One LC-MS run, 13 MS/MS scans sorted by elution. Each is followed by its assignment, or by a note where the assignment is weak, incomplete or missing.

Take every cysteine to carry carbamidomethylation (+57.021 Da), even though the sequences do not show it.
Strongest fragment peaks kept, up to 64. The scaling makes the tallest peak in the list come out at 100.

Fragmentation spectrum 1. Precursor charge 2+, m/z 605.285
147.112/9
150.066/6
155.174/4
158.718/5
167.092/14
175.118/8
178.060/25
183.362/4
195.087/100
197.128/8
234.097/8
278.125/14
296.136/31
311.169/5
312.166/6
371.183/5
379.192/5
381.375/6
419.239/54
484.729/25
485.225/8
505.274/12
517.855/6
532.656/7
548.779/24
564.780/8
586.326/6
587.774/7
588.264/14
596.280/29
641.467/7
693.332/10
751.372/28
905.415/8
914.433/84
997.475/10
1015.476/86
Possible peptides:
1. GHTYFSSTGPR (confidence 90%)
Peak labels:
* 167.09 = a2
* 175.12 = y1
* 195.09 = b2
* 278.13 = b3-H2O
* 296.14 = b3
* 312.17 = y3-NH3
* 596.28 = parent-H2O^2
* 751.37 = y7
* 914.43 = y8
* 997.48 = y9-H2O
* 1015.48 = y9

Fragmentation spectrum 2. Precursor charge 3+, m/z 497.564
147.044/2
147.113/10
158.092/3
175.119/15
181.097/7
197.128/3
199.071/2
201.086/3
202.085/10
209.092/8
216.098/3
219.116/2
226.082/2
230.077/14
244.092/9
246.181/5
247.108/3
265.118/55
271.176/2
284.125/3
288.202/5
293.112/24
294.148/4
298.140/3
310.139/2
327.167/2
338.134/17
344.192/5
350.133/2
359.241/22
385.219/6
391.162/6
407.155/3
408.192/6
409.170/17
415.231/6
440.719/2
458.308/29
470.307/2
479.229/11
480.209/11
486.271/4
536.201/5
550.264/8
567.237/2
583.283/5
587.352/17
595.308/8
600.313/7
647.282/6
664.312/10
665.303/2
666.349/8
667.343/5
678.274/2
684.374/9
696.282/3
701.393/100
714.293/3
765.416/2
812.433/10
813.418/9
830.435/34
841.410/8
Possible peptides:
1. EPEAASELNAANM[+15.9949]K (confidence 99%)
Peak labels:
* 147.11 = y1
* 209.09 = b2-H2O
* 294.15 = y2
* 338.13 = b3-H2O
* 344.19 = y3-CH4SO
* 391.16 = y3-NH3
* 408.19 = y3
* 409.17 = b4-H2O
* 415.23 = y4-CH4SO
* 479.23 = y4
* 480.21 = b5-H2O
* 486.27 = y5-CH4SO
* 550.26 = y5
* 567.24 = b6-H2O
* 600.31 = y6-CH4SO
* 647.28 = y6-NH3
* 664.31 = y6
* 696.28 = b7-H2O
* 714.29 = b7

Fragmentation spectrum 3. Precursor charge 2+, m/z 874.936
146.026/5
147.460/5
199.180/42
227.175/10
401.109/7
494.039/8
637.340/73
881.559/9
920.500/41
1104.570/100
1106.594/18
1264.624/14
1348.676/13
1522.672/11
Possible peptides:
1. IIEECPSPSVPHEVR (confidence 90%)
Peak labels:
* 199.18 = a2
* 227.18 = b2
* 637.34 = y5
* 920.50 = y8
* 1104.57 = y10
* 1264.62 = y11
* 1522.67 = y13

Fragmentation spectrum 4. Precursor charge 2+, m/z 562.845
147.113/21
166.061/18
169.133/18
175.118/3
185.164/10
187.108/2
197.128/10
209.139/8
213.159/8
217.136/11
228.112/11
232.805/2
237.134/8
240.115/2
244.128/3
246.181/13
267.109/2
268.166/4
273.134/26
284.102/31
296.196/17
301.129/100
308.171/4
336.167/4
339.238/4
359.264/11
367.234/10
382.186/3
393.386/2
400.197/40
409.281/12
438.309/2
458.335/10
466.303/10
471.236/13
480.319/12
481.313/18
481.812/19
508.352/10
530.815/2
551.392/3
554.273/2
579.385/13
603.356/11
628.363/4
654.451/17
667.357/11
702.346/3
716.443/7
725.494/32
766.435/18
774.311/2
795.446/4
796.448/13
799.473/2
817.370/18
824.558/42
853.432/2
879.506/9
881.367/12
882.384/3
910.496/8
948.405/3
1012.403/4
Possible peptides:
1. YHVAPVVLVK (confidence 99%)
Peak labels:
* 147.11 = y1
* 169.13 = int PV-CO
* 185.16 = int VL-CO
* 197.13 = int PV
* 209.14 = int HV-CO
* 213.16 = int VL
* 237.13 = int HV
* 246.18 = y2
* 268.17 = int VAP
* 273.13 = a2
* 296.20 = int PVV
* 301.13 = b2
* 308.17 = int HVA
* 359.26 = y3
* 367.23 = int VAPV
* 382.19 = b3-H2O
* 400.20 = b3
* 409.28 = int PVVL
* 458.34 = y4
* 471.24 = b4
* 481.31 = y9^2
* 481.81 = y9^2+i
* 508.35 = int PVVLV
* 654.45 = y6
* 667.36 = b6
* 725.49 = y7
* 824.56 = y8
* 879.51 = b8

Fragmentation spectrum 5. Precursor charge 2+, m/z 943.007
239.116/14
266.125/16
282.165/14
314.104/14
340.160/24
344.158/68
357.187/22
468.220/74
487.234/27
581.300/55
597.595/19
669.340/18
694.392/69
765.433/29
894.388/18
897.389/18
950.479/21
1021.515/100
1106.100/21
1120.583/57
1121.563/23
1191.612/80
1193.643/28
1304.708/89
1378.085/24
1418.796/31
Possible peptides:
1. TTHQLLAVASSTGGTEALK (confidence 45%)
2. TTHQLIAVASSTGGTEALK (confidence 45%)
I/L variants: identical fragment masses.
Peak labels (best match):
* 239.12 = int TH
* 266.13 = int HQ
* 340.16 = b3
* 468.22 = b4
* 581.30 = b5
* 694.39 = b6
* 765.43 = b7
* 950.48 = y10
* 1021.52 = y11
* 1120.58 = y12
* 1191.61 = y13
* 1304.71 = y14

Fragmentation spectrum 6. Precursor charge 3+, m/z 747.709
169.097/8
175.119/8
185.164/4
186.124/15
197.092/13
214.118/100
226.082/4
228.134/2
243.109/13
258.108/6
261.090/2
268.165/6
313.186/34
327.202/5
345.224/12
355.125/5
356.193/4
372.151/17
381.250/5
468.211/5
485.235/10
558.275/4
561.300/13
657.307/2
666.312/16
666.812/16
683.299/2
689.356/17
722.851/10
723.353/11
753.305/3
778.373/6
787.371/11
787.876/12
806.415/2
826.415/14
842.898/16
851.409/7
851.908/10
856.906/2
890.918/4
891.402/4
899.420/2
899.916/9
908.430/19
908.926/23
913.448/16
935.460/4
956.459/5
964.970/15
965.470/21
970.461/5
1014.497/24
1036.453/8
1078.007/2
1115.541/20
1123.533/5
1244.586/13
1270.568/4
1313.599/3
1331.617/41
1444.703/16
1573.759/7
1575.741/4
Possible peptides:
1. VNVLNQEISETTSHQSEGIR (confidence 99%)
Peak labels:
* 175.12 = y1
* 186.12 = a2
* 197.09 = b2-NH3
* 214.12 = b2
* 228.13 = int LN
* 243.11 = int NQ
* 258.11 = int QE
* 313.19 = b3
* 327.20 = int NVL
* 345.22 = y3
* 356.19 = int LNQ
* 372.15 = int NQE
* 485.24 = int LNQE
* 558.28 = y10^2
* 561.30 = y5
* 657.31 = y12-H2O^2
* 666.31 = y12^2
* 666.81 = y12^2+i
* 689.36 = y6
* 722.85 = y13^2
* 723.35 = y13^2+i
* 778.37 = y14-H2O^2
* 787.37 = y14^2
* 787.88 = y14^2+i
* 826.42 = y7
* 842.90 = y15-NH3^2
* 851.41 = y15^2
* 851.91 = y15^2+i
* 899.42 = y16-H2O^2
* 899.92 = y16-NH3^2
* 908.43 = y16^2
* 908.93 = y16^2+i
* 913.45 = y8
* 956.46 = y17-NH3^2
* 964.97 = y17^2
* 965.47 = y17^2+i
* 1014.50 = y9
* 1115.54 = y10
* 1244.59 = y11
* 1313.60 = y12-H2O
* 1331.62 = y12
* 1444.70 = y13

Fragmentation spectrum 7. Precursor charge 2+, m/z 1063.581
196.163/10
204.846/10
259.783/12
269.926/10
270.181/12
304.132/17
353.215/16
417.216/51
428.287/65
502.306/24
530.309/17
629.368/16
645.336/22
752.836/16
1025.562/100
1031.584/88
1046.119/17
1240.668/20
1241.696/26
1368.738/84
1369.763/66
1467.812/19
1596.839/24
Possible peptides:
1. IGVM[+15.9949]IEVGASKPEAVSNPALK (confidence 90%)
Peak labels:
* 270.18 = b3
* 304.13 = int GVM[+15.9949]
* 353.22 = b4-CH4SO
* 417.22 = b4
* 428.29 = y4
* 502.31 = a5
* 530.31 = b5
* 629.37 = y6
* 1025.56 = y10
* 1031.58 = parent-CH4SO^2
* 1240.67 = y12
* 1368.74 = y14
* 1467.81 = y15
* 1596.84 = y16

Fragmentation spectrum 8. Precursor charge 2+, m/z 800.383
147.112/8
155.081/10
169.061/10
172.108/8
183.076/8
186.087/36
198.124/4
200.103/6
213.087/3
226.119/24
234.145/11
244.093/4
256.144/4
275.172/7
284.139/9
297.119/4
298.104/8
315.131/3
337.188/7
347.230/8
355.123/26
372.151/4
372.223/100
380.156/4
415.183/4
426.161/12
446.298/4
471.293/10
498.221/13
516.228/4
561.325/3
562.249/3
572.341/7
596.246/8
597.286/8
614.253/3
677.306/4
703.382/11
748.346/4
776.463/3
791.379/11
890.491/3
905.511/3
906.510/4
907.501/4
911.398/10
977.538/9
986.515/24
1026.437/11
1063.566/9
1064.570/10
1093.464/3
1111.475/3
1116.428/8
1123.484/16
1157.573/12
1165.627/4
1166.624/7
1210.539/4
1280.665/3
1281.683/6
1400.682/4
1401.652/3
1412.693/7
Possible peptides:
1. QADGAGNPWMTVPQK (confidence 99%)
Peak labels:
* 147.11 = y1
* 172.11 = a2
* 183.08 = b2-NH3
* 186.09 = int GAG
* 198.12 = int PQ-CO
* 200.10 = b2
* 226.12 = int PQ
* 244.09 = int ADG
* 256.14 = int PW-CO
* 275.17 = y2
* 284.14 = int PW
* 297.12 = b3-H2O
* 298.10 = b3-NH3
* 315.13 = b3
* 355.12 = b4-NH3
* 372.15 = b4
* 372.22 = y3
* 415.18 = int PWM
* 426.16 = b5-NH3
* 471.29 = y4
* 516.23 = int PWMT
* 572.34 = y5
* 596.25 = b7-H2O
* 614.25 = b7
* 703.38 = y6
* 791.38 = parent-H2O^2
* 986.52 = y8
* 1111.48 = b11-H2O
* 1157.57 = y10
* 1210.54 = b12-H2O

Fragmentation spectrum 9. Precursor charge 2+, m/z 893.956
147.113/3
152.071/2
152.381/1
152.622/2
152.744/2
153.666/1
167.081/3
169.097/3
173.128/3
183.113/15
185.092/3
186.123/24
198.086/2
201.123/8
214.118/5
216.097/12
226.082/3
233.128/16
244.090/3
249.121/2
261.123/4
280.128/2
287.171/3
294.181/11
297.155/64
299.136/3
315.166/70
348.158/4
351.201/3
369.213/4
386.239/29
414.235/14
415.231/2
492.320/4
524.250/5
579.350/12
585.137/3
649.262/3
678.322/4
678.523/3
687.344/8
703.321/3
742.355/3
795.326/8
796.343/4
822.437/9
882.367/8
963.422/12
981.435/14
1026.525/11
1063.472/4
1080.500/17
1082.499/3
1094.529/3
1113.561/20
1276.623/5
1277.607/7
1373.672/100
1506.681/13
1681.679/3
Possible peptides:
1. VTNVPYSGFNESVVFK (confidence 99%)
Peak labels:
* 147.11 = y1
* 173.13 = a2
* 183.11 = b2-H2O
* 186.12 = int NV-CO
* 198.09 = int TN-H2O
* 201.12 = b2
* 214.12 = int NV
* 216.10 = int TN
* 226.08 = int NE-H2O
* 233.13 = int PY-CO
* 244.09 = int NE
* 261.12 = int PY
* 287.17 = a3
* 294.18 = y2
* 297.16 = b3-H2O
* 315.17 = b3
* 348.16 = int PYS
* 386.24 = a4
* 414.24 = b4
* 492.32 = y4
* 579.35 = y5
* 687.34 = y12^2
* 822.44 = y7
* 1026.53 = y9
* 1113.56 = y10
* 1276.62 = y11
* 1373.67 = y12

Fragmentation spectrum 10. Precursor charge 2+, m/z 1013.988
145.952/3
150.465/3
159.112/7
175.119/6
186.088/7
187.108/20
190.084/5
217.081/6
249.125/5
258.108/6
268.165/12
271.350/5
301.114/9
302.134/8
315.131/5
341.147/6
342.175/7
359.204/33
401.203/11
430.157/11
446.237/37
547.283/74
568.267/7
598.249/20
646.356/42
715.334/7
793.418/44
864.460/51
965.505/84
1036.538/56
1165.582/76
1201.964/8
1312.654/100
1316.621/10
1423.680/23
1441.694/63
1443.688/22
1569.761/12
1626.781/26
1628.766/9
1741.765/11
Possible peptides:
1. VSVDGQEFEATAFVTSPSR (confidence 99%)
Peak labels:
* 159.11 = a2
* 175.12 = y1
* 186.09 = int GQ
* 187.11 = b2
* 258.11 = int QE
* 268.17 = b3-H2O
* 301.11 = int DGQ
* 302.13 = int SVD
* 315.13 = int GQE
* 342.18 = y3-NH3
* 359.20 = y3
* 401.20 = b4
* 430.16 = int DGQE
* 446.24 = y4
* 547.28 = y5
* 568.27 = b6-H2O
* 646.36 = y6
* 715.33 = b7
* 793.42 = y7
* 864.46 = y8
* 965.51 = y9
* 1036.54 = y10
* 1165.58 = y11
* 1312.65 = y12
* 1423.68 = y13-H2O
* 1441.69 = y13
* 1569.76 = y14
* 1626.78 = y15

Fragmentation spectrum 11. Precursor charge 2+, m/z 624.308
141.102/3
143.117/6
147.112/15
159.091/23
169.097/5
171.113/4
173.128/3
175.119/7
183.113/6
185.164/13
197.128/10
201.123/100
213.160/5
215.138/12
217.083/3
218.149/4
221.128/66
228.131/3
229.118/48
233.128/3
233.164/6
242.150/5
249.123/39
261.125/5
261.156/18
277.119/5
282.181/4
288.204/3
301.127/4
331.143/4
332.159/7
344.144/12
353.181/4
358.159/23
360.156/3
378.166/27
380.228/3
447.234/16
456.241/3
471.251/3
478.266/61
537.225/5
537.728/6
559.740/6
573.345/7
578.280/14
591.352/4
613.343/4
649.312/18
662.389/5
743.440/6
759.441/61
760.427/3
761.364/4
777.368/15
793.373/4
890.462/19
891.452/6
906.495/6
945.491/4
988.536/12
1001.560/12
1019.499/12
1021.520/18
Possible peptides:
1. DLELQAMWNK (confidence 99%)
Peak labels:
* 147.11 = y1
* 159.09 = immonium W
* 201.12 = a2
* 229.12 = b2
* 261.16 = y2
* 331.14 = int QAM
* 358.16 = b3
* 447.23 = y3
* 471.25 = b4
* 578.28 = y4
* 649.31 = y5
* 777.37 = y6
* 890.46 = y7
* 1019.50 = y8

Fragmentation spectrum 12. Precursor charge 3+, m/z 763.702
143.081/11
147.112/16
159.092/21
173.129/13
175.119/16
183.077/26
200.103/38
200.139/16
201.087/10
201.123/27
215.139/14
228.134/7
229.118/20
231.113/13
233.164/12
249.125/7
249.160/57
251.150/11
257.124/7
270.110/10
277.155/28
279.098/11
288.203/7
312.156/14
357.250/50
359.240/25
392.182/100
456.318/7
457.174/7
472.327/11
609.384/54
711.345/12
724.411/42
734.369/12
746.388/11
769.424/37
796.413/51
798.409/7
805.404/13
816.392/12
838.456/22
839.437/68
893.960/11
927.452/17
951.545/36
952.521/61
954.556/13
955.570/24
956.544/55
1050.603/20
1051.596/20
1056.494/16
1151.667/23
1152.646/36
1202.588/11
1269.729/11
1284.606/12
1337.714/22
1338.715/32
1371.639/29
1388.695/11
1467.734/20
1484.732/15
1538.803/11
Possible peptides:
1. AQEFDTILSDIEMPHMNGLK (confidence 90%)
Peak labels:
* 147.11 = y1
* 183.08 = b2-NH3
* 200.10 = b2
* 796.41 = y7
* 927.45 = y8
* 1056.49 = y9
* 1284.61 = y11
* 1371.64 = y12
* 1484.73 = y13

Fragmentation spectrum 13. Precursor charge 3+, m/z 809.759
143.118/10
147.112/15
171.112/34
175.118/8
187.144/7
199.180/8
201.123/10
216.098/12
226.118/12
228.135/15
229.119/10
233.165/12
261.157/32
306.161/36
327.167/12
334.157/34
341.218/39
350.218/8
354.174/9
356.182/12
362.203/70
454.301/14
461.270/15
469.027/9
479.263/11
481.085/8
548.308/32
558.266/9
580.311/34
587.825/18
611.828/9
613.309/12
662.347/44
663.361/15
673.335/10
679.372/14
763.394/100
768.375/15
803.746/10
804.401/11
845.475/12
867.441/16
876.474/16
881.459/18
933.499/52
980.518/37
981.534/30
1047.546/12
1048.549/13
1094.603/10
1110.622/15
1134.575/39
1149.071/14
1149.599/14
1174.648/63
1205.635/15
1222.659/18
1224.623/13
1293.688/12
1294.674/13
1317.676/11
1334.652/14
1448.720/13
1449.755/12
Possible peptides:
1. LGMTDLLHVLEASNGLTNSVTNK (confidence 99%)
Peak labels:
* 143.12 = a2
* 147.11 = y1
* 171.11 = b2
* 201.12 = int VT
* 216.10 = int TN
* 229.12 = int DL
* 261.16 = y2
* 350.22 = int LHV
* 362.20 = y3
* 461.27 = y4
* 479.26 = int DLLH
* 548.31 = y5
* 611.83 = b11^2
* 613.31 = b6-H2O
* 662.35 = y6
* 763.39 = y7
* 803.75 = parent-H2O^3
* 876.47 = y8
* 881.46 = b8
* 933.50 = y9
* 980.52 = b9
* 1047.55 = y10
* 1048.55 = y10+i
* 1134.58 = y11
* 1149.07 = y22-NH3^2
* 1222.66 = b11
* 1293.69 = b12
* 1334.65 = y13

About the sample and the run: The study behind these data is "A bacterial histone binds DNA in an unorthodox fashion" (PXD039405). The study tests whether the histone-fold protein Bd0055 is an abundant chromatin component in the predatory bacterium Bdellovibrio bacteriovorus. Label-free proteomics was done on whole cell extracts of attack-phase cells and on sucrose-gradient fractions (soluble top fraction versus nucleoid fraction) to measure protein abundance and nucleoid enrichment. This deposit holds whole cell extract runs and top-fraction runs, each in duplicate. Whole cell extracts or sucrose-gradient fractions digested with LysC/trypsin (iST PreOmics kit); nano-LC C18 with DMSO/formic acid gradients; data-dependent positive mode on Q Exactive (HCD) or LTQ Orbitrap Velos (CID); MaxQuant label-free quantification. For digestion, trypsin was used. Which fragmentation method? HCD.